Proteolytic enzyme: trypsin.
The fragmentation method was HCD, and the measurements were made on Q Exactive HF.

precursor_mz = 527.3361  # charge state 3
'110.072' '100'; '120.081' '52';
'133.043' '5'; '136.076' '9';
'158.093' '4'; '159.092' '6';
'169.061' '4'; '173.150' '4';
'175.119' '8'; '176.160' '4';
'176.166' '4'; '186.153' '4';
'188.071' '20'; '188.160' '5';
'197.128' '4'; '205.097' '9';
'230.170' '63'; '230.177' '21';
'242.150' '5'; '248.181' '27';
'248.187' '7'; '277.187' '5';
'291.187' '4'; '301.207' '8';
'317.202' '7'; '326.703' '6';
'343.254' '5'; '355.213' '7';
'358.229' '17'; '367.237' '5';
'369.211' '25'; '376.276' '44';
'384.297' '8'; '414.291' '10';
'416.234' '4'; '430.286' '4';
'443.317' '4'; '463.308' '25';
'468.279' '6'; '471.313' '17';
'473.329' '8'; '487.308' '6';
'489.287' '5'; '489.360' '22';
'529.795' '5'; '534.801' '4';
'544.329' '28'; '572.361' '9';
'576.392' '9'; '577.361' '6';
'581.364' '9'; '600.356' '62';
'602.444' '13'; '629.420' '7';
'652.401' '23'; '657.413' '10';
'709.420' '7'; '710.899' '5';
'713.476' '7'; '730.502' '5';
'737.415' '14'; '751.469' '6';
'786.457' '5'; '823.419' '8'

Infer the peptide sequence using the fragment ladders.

The precursor, m/z 527.3361 with charge state 3+, has neutral mass 1578.986 Da.

y ions, from the C-terminus, starting at water plus a proton (19.018):
y1 376.276: +357.258 = K(+229.16)
y2 489.360: +113.084 = L/I
y3 602.444: +113.084 = L/I
y4 730.502: +128.058 = Q
From the last y ion to the intact peptide (MH+): 849.49 = residues not identified by this step

The b series is read from the N-terminus and starts from a proton (1.007):
b1 358.229: +357.222 = Q with the terminal +229.16
b2 471.313: +113.084 = L/I
b3 600.356: +129.043 = E
b4 737.415: +137.059 = H

The complement of y 730.502 lies 113.08 from b 737.415: L/I

The match is the peptide (+229.16)-QLEHLQLLK(+229.16). Its calculated mass is 1578.986 Da. The ladders do not distinguish L from I.

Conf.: very strong, 99%
Annotation:
110.072 → H immonium
230.170 → tag ion
358.229 → b(1)
369.211 → b(4)^2
376.276 → y(1)
443.317 → a(2)
471.313 → b(2)
489.360 → y(2)
572.361 → a(3)
600.356 → b(3)
602.444 → y(3)
709.420 → a(4)
713.476 → y(4)-NH3
730.502 → y(4)
737.415 → b(4)